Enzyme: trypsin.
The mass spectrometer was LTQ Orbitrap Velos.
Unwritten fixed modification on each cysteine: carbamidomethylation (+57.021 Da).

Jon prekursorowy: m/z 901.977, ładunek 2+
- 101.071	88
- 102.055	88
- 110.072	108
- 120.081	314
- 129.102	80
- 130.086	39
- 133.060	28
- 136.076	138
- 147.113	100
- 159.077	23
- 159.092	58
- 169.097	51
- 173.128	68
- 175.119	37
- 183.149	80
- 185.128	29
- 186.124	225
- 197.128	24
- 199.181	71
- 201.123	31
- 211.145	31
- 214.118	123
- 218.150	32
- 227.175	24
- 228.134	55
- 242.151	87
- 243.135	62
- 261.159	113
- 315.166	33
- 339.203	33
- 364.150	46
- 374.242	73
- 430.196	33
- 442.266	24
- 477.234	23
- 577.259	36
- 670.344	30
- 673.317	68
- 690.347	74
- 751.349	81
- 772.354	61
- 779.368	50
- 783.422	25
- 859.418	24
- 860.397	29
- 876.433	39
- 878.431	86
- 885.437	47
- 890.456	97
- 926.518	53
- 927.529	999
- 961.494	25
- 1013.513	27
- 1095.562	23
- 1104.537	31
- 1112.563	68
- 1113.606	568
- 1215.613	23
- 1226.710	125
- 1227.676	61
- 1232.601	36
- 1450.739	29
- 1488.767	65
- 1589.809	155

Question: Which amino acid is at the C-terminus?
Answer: Arginine (R)

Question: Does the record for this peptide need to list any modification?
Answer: The answer is yes: a heavy SILAC label on R15.

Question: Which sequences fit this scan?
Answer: NVTDFLWPFQLSVAR[+10.0083]
Conf.: 99%

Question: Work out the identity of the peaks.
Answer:
101.07	imm. Q
120.08	imm. F
159.09	imm. W
173.13	internal-VT-28
185.13	y1
186.12	a2
201.12	internal-VT
214.12	b2
242.15	internal-QL
261.16	internal-FL
315.17	b3
364.15	internal-TDF
430.20	b4
442.27	y4
477.23	internal-TDFL
577.26	b5
673.32	b6-17
690.35	b6
876.43	b7
927.53	y8
1113.61	y9
1226.71	y10
1488.77	y12
1589.81	y13

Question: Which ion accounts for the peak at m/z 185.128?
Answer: mz=185.128; ion=y1; description=the last residue (R), charge 1+